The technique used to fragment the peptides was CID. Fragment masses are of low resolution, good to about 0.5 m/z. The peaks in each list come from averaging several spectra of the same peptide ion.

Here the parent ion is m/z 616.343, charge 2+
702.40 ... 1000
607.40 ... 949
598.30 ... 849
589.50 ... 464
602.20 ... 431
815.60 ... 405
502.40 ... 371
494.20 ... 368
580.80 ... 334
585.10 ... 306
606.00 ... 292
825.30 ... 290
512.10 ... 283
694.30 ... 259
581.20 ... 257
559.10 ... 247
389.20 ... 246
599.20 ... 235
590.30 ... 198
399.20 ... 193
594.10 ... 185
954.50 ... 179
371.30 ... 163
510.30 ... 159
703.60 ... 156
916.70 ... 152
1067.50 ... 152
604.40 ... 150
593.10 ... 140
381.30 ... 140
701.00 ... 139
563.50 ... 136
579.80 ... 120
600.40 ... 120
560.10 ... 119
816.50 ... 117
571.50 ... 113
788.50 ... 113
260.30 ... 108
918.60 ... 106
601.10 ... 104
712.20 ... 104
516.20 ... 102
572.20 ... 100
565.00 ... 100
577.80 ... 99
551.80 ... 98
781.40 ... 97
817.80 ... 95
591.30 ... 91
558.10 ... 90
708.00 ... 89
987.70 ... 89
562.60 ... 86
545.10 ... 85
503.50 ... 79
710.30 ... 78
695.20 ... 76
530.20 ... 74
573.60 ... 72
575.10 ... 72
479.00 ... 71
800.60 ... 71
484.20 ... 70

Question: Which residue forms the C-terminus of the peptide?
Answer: Lysine (K)

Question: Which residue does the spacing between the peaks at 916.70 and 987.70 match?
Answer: Peak-to-peak difference 71.00; matches alanine (A), residue mass 71.04.

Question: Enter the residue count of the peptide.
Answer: Peptide length = 11 residues.

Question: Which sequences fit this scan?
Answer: EDATLSILELK 99%

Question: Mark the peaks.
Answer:
y2 260.30
y3-18 371.30
y3 or a4 389.20
b4-18 399.20
y4-18 484.20
y9^2 494.20
y4 502.40
y4 M+1 503.50
b5 530.20
y10^2 551.80
precursor-18^2 607.40
y6 702.40
y6 M+1 703.60
y7 815.60
y7 M+1 816.50
y8 916.70
b9-18 954.50
y9 987.70
b10-18 1067.50